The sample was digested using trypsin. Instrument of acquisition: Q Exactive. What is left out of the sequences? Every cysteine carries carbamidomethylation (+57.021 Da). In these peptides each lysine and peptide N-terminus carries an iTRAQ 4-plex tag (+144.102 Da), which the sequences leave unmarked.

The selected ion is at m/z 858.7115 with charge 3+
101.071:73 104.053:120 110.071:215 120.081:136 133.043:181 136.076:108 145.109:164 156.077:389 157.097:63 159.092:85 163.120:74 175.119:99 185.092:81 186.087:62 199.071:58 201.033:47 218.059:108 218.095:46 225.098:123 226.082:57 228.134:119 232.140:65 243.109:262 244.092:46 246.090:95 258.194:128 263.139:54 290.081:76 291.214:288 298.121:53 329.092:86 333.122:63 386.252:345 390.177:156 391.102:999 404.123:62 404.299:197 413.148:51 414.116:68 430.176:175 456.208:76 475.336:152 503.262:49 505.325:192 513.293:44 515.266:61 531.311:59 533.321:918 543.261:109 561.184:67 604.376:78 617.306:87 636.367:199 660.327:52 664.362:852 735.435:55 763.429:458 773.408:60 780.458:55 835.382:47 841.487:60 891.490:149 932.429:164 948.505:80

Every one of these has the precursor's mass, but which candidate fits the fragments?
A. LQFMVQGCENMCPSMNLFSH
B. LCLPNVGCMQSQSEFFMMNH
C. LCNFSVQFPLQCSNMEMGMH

The peptide is LQFMVQGCENMCPSMNLFSH (A). The b and y ions that match come to 14 for A, 4 for B and 2 for C.

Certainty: 0.99
Fragment ions:
* 101.071 = Q immonium
* 104.053 = M immonium
* 110.071 = H immonium
* 120.081 = F immonium
* 133.043 = C(cam) immonium
* 145.109 = intact tag
* 156.077 = y1
* 157.097 = int(PS-CO)
* 185.092 = int(PS)
* 186.087 = int(QG)
* 218.059 = int(GC)
* 218.095 = int(NM-CO)
* 225.098 = y2-H2O
* 226.082 = int(EN-H2O)
* 228.134 = int(VQ)
* 243.109 = y2
* 244.092 = int(EN)
* 246.090 = int(NM)
* 258.194 = b1
* 290.081 = int(CE)
* 333.122 = int(SMN)
* 386.252 = b2
* 390.177 = y3
* 404.123 = int(CEN)
* 430.176 = int(PSMN)
* 503.262 = y4
* 505.325 = a3
* 533.321 = b3
* 543.261 = int(PSMNL)
* 617.306 = y5
* 636.367 = a4
* 664.362 = b4
* 735.435 = a5
* 763.429 = b5
* 835.382 = y7
* 891.490 = b6
* 932.429 = y8
* 948.505 = b7